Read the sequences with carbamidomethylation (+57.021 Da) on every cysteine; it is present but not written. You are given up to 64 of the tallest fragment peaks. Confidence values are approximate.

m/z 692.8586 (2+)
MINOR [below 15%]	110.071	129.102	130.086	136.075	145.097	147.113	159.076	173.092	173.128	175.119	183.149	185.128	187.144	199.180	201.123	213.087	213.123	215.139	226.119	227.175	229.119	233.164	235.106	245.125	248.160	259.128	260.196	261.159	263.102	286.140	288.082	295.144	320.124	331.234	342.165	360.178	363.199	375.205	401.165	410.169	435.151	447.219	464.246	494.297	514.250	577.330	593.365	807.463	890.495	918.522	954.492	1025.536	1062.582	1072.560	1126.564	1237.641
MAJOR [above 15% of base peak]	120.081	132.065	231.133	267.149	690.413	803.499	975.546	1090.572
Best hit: FFDGDLLITTSR (99%)
Mods: none
Matched intensity: 64%
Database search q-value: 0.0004
Order taken from the database: T10-S11
Ions assigned:
120.08: F immonium
175.12: y1
187.14: int(IT-CO)
199.18: int(LL-CO)
201.12: int(DL-CO)
215.14: int(IT)
227.18: int(LL)
229.12: int(DL)
235.11: int(FD-CO)
245.13: y2-NH3
263.10: int(FD)
267.15: a2
286.14: int(GDL)
288.08: int(DGD)
295.14: b2
320.12: int(FDG)
363.20: y3
401.17: int(DGDL)
410.17: b3
435.15: int(FDGD)
447.22: y4-NH3
464.25: y4
577.33: y5
690.41: y6
803.50: y7
918.52: y8
975.55: y9
1072.56: y10-H2O
1090.57: y10
1237.64: y11

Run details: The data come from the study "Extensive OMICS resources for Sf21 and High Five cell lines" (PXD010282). Species in the dataset: Spodoptera frugiperda and Trichoplusia ni. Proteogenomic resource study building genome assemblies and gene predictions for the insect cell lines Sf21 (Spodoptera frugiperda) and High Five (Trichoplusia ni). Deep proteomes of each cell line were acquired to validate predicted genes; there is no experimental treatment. Digestion protease: trypsin. Multiply charged fragments may be listed at their singly charged m/z, since the data were charge-deconvoluted.